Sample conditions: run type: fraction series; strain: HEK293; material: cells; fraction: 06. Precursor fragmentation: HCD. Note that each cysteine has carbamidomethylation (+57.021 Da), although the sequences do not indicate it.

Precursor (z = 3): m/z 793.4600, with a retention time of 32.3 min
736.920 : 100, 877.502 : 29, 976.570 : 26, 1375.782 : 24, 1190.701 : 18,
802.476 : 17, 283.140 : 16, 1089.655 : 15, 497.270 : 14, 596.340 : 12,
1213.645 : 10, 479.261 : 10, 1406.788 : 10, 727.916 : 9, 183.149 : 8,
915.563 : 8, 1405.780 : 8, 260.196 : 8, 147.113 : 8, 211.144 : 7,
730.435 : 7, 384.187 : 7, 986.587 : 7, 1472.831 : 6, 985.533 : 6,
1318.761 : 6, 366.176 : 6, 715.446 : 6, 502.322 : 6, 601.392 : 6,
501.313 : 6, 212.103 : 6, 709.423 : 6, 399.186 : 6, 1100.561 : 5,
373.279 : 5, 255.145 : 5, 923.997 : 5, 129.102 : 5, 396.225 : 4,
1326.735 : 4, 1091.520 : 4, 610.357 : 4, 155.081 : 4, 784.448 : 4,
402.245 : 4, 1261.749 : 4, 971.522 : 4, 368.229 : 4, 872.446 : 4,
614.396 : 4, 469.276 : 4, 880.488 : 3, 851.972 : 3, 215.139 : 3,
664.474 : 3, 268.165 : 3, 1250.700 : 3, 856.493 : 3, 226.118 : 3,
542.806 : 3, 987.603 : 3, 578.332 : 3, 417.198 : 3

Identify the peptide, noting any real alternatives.
GERGAPPKIPGGATLVFEVELLK
Reliability: 0.90

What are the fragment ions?
y1 (147.113), y2 (260.196), y3 (373.279), y4 (502.322), y5 (601.392), y6 (730.435), y7 (877.502), y8 (976.570), y9 (1089.655), y10 (1190.701), y11 (1261.749), y12 (1318.761), y13 (1375.782), y14 (1472.831), y14^2+ (736.920), y1-18 (129.102), y14-18^2+ (727.916), PG internal (155.081), IP-28 internal (183.149), IP internal (211.144), PGG internal (212.103), TL internal (215.139), GAP internal (226.118), IPG internal (268.165), PGGA internal (283.140), PGGAT internal (384.187), PGGATL internal (497.270)

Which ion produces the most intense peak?
m/z 736.920 is assigned as y14^2+, that is, the last 14 residues (PGGATLVFEVELLK), charge 2+.